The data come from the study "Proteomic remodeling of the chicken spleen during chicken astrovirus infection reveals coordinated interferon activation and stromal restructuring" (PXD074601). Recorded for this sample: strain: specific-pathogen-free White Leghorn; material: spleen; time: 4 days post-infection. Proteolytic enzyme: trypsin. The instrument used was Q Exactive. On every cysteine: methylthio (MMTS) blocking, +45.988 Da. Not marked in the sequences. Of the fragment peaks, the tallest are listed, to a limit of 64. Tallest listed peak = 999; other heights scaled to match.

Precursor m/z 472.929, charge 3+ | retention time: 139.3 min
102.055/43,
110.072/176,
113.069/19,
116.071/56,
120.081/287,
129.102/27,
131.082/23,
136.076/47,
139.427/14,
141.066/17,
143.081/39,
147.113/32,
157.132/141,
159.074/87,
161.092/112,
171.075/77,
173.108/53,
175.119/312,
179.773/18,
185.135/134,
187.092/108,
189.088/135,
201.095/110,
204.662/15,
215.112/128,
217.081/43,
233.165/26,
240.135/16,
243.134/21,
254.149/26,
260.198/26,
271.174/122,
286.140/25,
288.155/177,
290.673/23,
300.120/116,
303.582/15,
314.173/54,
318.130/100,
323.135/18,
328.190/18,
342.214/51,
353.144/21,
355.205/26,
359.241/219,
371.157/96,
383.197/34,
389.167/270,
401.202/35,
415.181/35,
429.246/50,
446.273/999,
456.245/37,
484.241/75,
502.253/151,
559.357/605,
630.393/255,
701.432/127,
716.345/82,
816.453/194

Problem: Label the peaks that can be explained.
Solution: y1 +R 175.119 | y3 +AL 359.241 | y4 +S 446.273 | y5 +L 559.357 | y6 +A 630.393 | y7 +A 701.432 | y8 +D 816.453 | b2 +TS 189.088 | b3 +E 318.130 | b4 +A 389.167 | b5 +I 502.253 | b7 +VD 716.345 | y2-17 271.174 | y3-17 342.214 | y4-17 429.246 | b2-18 171.075 | b3-18 300.120 | b4-18 371.157 | b5-18 484.241 | a2 161.092 | int AA 143.081 | int SE 217.081 | int VDA 286.140 | int EAI 314.173 | int SEAI 401.202 | immonium E 102.055

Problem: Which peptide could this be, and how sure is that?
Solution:
  TSEAIVDAALSALR | secure, 99%